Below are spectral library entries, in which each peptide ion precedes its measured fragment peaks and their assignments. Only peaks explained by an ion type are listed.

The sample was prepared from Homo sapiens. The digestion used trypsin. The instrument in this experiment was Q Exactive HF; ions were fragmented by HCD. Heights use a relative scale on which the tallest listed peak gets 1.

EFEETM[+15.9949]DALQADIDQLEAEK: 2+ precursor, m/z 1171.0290
102.056  0.13 [a1],
120.081  0.26 [immonium F],
129.103  0.22 [y1-H2O],
130.087  0.22 [y1-NH3],
147.113  0.33 [y1],
249.126  0.14 [a2],
258.148  0.15 [y2-H2O],
276.157  0.17 [y2],
277.120  0.16 [b2],
347.194  0.44 [y3],
364.117  0.15 [int(TM[+15.9949]D)],
388.151  0.18 [b3-H2O],
406.165  0.16 [b3],
435.154  0.15 [int(TM[+15.9949]DA)],
476.237  0.39 [y4],
517.192  0.11 [b4-H2O],
589.321  0.31 [y5],
618.238  0.18 [b5-H2O],
717.378  0.22 [y6],
832.406  0.41 [y7],
880.302  0.19 [b7-H2O],
945.484  0.31 [y8],
951.355  0.20 [b8-H2O],
969.367  0.17 [b8],
1060.513  0.43 [y9],
1082.441  0.18 [b9],
1113.528  0.13 [y10-H2O],
1131.562  1.00 [y10],
1242.585  0.40 [y11-NH3],
1259.609  0.61 [y11],
1372.695  0.55 [y12],
1443.719  0.31 [y13],
1558.745  0.27 [y14]
Assignment confidence: 0.99

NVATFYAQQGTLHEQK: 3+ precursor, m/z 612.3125
101.072  0.15 [immonium Q],
102.056  0.14 [immonium E],
110.072  0.50 [immonium H],
120.082  0.73 [immonium F],
129.103  0.50 [y1-H2O],
130.087  0.19 [y1-NH3],
136.076  0.45 [immonium Y],
147.113  0.45 [y1],
186.124  1.00 [a2],
214.119  0.30 [b2],
258.146  0.08 [y2-NH3],
267.150  0.08 [b3-H2O],
275.172  0.07 [y2],
285.159  0.07 [b3],
352.199  0.09 [int(TLH)],
386.203  0.09 [b4],
541.275  0.14 [y4],
651.823  0.10 [y11++],
725.363  0.07 [y12++],
812.425  0.28 [y7],
923.456  0.13 [y8-NH3],
940.479  0.08 [y8],
1051.514  0.10 [y9-NH3],
1139.581  0.12 [y10]
Assignment confidence: 0.99